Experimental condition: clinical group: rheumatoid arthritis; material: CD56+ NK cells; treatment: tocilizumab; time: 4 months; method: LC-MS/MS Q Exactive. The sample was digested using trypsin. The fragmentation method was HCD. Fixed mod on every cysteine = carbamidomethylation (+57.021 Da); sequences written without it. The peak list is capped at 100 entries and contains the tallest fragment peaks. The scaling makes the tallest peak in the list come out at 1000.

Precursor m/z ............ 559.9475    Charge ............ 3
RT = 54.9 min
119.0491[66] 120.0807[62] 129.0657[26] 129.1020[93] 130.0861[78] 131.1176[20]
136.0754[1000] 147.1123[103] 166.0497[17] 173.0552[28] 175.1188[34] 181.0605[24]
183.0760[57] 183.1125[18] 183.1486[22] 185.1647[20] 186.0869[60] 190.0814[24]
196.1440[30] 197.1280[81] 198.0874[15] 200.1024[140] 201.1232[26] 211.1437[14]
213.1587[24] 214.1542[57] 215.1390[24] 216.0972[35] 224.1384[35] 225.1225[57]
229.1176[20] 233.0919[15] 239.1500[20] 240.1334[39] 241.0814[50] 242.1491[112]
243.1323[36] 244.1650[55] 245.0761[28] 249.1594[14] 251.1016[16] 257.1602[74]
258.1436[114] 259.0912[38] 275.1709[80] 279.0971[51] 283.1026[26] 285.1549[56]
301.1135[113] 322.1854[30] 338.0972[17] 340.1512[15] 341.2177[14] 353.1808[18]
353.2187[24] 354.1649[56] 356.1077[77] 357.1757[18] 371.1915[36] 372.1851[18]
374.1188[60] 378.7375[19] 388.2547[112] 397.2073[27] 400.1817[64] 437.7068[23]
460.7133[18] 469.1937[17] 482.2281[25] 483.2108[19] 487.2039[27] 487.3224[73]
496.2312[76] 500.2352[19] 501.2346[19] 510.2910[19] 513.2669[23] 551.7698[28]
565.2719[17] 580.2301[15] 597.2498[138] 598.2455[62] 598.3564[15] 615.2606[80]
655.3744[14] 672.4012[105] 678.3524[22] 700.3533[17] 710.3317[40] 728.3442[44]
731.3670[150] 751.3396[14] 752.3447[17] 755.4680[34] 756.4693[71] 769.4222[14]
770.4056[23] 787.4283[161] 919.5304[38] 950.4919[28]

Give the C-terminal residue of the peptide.
Lysine (K)

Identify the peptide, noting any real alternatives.
QLEEDLYDGQVLQK, probability 99%

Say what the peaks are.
{"147.1123": "y1 +K", "275.1709": "y2 +Q", "388.2547": "y3 +L", "487.3224": "y4 +V", "244.1650": "y4^2", "672.4012": "y6 +GQ", "787.4283": "y7 +D", "950.4919": "y8 +Y", "242.1491": "b2 +QL", "371.1915": "b3 +E", "500.2352": "b4 +E", "615.2606": "b5 +D", "728.3442": "b6 +L", "129.1020": "y1-H2O", "130.0861": "y1-NH3", "257.1602": "y2-H2O", "258.1436": "y2-NH3", "598.3564": "y5-NH3", "655.3744": "y6-NH3", "769.4222": "y7-H2O", "770.4056": "y7-NH3", "224.1384": "b2-H2O", "225.1225": "b2-NH3", "353.1808": "b3-H2O", "354.1649": "b3-NH3", "482.2281": "b4-H2O", "483.2108": "b4-NH3", "597.2498": "b5-H2O", "710.3317": "b6-H2O", "214.1542": "a2", "700.3533": "a6", "173.0552": "int. DG", "185.1647": "int. VL-CO", "186.0869": "int. GQ", "201.1232": "int. DL-CO", "213.1587": "int. VL", "215.1390": "int. LE-CO", "229.1176": "int. DL", "241.0814": "int. EE-H2O", "243.1323": "int. LE", "245.0761": "int. ED", "251.1016": "int. YD-CO", "259.0912": "int. EE", "279.0971": "int. YD", "285.1549": "int. GQV", "301.1135": "int. DGQ", "341.2177": "int. QVL", "356.1077": "int. EED-H2O", "374.1188": "int. EED", "400.1817": "int. DGQV", "487.2039": "int. LEED", "136.0754": "Imm-Y"}

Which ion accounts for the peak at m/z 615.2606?
Identity of m/z 615.2606: b5 - the first 5 residues (QLEED), charge 1+.

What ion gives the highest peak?
At m/z 136.0754: Imm-Y, corresponding to the immonium ion of tyrosine.

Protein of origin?
Beta-parvin (PARVB, Q9HBI1), residues 110 to 123.